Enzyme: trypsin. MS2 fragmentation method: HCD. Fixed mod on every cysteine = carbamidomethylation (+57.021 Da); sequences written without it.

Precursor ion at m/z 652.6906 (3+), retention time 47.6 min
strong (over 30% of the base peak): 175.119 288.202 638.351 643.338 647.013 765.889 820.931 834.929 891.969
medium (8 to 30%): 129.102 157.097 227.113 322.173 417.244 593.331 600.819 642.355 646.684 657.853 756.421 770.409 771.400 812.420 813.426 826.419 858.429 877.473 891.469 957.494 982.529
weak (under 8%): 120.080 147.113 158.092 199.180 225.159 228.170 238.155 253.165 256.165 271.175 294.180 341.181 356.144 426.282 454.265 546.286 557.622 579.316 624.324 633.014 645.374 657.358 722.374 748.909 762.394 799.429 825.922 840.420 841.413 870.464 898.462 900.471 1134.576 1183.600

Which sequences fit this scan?
[Carbamyl]-LLRSEESVSRLPEEIR
Reliability: 0.99

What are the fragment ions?
mz,ion
129.102,a1
157.097,b1
158.092,y1-NH3
175.119,y1
271.175,y2-NH3
288.202,y2
322.173,y5 2+
356.144,internal PEE
417.244,y3
426.282,b3
546.286,y4
593.331,y10 2+
600.819,b10 2+
642.355,b5
643.338,y5
646.684,p-H2O 3+
647.013,p-NH3 3+
657.358,b11 2+
657.853,y11 2+
722.374,y12 2+
756.421,y6
765.889,y13 2+
770.409,b13 2+
771.400,b6
825.922,b14-H2O 2+
826.419,b14-NH3 2+
834.929,b14 2+
840.420,b7-H2O
858.429,b7
891.469,b15 2+
891.969,y15-NH3 2+
957.494,b8
982.529,y8-NH3
1183.600,b10-NH3

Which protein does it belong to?
Cytoskeleton-associated protein 4 (CKAP4, Q07065), residues 356 to 371.

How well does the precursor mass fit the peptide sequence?
Error +3.3 ppm vs. calculated m/z 652.6885.